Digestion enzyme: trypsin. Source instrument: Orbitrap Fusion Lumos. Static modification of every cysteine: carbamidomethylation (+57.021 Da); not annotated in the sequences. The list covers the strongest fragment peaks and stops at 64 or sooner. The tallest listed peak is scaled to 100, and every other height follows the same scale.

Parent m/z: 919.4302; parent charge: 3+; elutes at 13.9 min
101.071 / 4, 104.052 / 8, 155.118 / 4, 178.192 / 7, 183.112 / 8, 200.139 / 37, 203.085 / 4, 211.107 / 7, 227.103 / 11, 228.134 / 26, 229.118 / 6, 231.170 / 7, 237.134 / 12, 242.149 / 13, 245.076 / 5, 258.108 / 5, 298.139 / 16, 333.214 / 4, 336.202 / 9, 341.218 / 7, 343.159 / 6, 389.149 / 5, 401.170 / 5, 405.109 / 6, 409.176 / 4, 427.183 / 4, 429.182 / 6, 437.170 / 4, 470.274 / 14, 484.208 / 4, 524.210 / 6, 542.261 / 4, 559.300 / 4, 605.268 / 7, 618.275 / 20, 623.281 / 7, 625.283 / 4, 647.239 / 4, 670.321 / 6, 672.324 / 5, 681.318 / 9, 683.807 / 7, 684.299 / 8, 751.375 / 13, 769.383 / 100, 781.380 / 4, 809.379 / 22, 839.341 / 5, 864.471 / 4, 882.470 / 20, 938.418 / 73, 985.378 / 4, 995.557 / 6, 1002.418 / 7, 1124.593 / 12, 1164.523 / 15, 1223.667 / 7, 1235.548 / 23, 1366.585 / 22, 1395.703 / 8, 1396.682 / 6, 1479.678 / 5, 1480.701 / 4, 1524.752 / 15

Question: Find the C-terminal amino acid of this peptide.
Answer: That is lysine (K).

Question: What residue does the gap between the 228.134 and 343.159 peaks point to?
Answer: For a gap of 115.025, the match is aspartate (D), with residue mass 115.027.

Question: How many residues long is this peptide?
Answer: The peptide has 25 residues.

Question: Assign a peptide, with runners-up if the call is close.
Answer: NLDECLEGAMVEGDVELLPSDHSVK - 99%

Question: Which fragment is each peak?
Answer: {"333.214": "y3", "470.274": "y4", "672.324": "y6", "769.383": "y7", "882.470": "y8", "995.557": "y9", "1124.593": "y10", "1223.667": "y11", "1395.703": "y13", "1524.752": "y14", "228.134": "b2", "343.159": "b3", "1002.418": "b9", "751.375": "y7-H2O", "864.471": "y8-H2O", "211.107": "b2-NH3", "985.378": "b9-NH3", "200.139": "a2", "203.085": "AM internal", "229.118": "LD internal", "245.076": "DE internal", "258.108": "EGA internal", "389.149": "EGAM internal", "405.109": "DEC internal", "524.210": "PSDHS internal", "623.281": "PSDHSV internal", "104.052": "immonium M"}